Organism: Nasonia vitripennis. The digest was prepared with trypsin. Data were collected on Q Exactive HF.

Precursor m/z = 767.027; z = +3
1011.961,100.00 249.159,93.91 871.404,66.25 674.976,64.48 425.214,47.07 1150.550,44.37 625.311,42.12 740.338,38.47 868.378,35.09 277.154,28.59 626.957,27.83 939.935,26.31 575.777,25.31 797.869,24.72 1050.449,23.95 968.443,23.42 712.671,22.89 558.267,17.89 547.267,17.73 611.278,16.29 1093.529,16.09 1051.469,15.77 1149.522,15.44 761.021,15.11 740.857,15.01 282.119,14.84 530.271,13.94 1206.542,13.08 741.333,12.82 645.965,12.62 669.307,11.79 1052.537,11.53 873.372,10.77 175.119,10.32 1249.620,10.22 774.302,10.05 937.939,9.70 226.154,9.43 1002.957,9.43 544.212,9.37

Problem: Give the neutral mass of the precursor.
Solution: 2298.059 Da, found by subtracting 1.00728 from the m/z and multiplying the difference by 3.

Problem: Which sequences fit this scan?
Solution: YLSGHFDTEVGPKQEADSYR
Estimated confidence: 0.99
Close rivals: -

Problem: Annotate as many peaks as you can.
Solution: 175.119 is y1 | 425.214 is y3 | 611.278 is y5 | 868.378 is y7 | 1093.529 is y9 | 547.267 is y9(2+) | 1150.550 is y10 | 575.777 is y10(2+) | 1249.620 is y11 | 625.311 is y11(2+) | 797.869 is y14(2+) | 871.404 is y15(2+) | 939.935 is y16(2+) | 968.443 is y17(2+) | 645.965 is y17(3+) | 1011.961 is y18(2+) | 674.976 is y18(3+) | 712.671 is y19(3+) | 277.154 is b2 | 558.267 is b5 | 1050.449 is b9 | 1149.522 is b10 | 1206.542 is b11 | 937.939 is b17(2+) | 1002.957 is y18-H2O(2+) | 249.159 is a2 | 530.271 is a5 | 761.021 is precursor-H2O(3+) | 226.154 is int(PK) | 282.119 is int(SGH)